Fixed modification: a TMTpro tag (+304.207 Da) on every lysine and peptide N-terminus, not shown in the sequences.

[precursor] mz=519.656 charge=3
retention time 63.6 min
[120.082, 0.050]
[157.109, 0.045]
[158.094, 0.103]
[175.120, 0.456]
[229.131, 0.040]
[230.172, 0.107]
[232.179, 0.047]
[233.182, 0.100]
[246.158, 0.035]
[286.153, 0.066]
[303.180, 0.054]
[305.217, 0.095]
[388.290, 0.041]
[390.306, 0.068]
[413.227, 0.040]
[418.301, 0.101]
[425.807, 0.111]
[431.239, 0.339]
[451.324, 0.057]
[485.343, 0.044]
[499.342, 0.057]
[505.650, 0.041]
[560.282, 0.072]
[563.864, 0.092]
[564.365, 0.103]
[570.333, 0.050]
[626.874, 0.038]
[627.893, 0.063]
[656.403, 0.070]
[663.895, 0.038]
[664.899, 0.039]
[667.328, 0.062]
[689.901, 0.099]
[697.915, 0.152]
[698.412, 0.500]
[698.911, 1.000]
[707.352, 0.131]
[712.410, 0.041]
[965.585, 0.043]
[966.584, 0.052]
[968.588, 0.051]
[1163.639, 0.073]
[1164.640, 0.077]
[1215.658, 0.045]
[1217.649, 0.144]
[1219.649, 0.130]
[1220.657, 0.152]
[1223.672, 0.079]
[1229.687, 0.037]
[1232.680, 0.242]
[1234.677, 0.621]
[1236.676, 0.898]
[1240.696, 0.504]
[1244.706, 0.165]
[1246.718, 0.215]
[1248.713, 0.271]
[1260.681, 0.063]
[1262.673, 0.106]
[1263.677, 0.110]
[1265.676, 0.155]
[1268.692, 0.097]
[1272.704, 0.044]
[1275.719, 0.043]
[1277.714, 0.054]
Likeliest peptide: LKFEQGAR, very high, 99%
Mods: only the fixed ones
Formula: C58[13C]14H119N15[15N]4O18
Calculated mass: 1555.9332 Da
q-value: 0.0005
Protein: 480-kDa ankyrinG (Ank3, W6PPR4)
Residues: 2711-2718
Order not shown by the fragments: none
Identified fragments: imm. F = 120.082, y1-H2O+ = 157.109, y1-NH3+ = 158.094, y1+ = 175.120, y2-NH3+ = 229.131, y2+ = 246.158, y3-NH3+ = 286.153, y3+ = 303.180, whole tag = 305.217, a1+ = 390.306, y4-H2O+ = 413.227, b1+ = 418.301, b2++ = 425.807, y4+ = 431.239, b3++ = 499.342, y5+ = 560.282, b4++ = 563.864, b4++ iso1 = 564.365, y7++ = 570.333, b5++ = 627.893, b6++ = 656.403, y6+ = 707.352

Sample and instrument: The sample analysed here came from Mus musculus. Experimental condition: run type: fraction series; material: hippocampus; fraction: 15. Proteolysis was carried out with trypsin. Mass spectrometer Orbitrap Exploris 480, fragmentation HCD.